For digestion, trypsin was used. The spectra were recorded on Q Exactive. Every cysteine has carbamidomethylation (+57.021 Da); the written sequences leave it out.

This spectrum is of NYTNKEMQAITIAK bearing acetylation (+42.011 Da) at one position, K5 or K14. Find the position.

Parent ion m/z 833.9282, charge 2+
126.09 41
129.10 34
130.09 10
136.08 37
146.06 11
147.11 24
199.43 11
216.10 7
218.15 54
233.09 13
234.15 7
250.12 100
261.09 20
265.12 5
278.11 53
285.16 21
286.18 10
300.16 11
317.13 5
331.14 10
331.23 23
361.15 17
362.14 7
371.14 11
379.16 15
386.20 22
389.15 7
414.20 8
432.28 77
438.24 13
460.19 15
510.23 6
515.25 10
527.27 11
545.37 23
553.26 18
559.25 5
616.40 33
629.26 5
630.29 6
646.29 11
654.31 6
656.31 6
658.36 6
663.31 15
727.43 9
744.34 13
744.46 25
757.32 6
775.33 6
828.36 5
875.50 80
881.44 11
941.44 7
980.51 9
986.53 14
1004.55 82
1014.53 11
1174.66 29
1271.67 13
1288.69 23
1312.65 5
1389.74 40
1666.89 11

The site is K5: NYTNK(ac)EMQAITIAK. Checked against y4 at 432.28, y8 at 875.50 and y9 at 1004.55: K5 fits, no fit for K14.

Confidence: 0.90
Labelled peaks: 126.09 K(ac)-NH3 immonium, 129.10 y1-H2O, 130.09 y1-NH3, 136.08 Y immonium, 147.11 y1, 216.10 TN internal, 218.15 y2, 250.12 a2, 261.09 b2-NH3, 265.12 YT internal, 278.11 b2, 285.16 NK(ac) internal, 286.18 AIT internal, 300.16 K(ac)E internal, 331.14 MQA internal, 331.23 y3, 361.15 b3-H2O, 362.14 b3-NH3, 371.14 EMQ-H2O internal, 379.16 b3, 386.20 TNK(ac) internal, 389.15 EMQ internal, 414.20 NK(ac)E internal, 432.28 y4, 460.19 EMQA internal, 515.25 TNK(ac)E internal, 545.37 y5, 559.25 K(ac)EMQ internal, 616.40 y6, 646.29 b5-NH3, 663.31 b5, 727.43 y7-NH3, 744.46 y7, 775.33 b6-NH3, 875.50 y8, 986.53 y9-H2O, 1004.55 y9, 1174.66 y10, 1271.67 y11-NH3, 1288.69 y11, 1389.74 y12